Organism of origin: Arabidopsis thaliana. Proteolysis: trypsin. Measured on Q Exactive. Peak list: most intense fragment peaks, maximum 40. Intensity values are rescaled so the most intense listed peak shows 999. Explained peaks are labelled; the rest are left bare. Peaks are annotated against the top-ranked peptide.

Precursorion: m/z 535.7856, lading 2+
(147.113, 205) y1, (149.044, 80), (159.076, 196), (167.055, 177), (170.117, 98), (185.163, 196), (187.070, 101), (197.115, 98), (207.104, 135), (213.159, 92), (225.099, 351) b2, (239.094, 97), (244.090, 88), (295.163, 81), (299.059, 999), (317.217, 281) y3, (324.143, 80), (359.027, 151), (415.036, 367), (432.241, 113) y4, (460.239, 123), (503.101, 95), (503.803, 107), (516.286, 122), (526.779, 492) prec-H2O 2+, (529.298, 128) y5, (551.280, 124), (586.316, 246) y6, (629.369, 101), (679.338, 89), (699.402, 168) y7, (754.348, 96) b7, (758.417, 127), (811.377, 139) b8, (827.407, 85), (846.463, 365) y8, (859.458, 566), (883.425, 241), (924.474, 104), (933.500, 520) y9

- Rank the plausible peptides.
  HSFLGPN[Deamidated]GLK
How sure: secure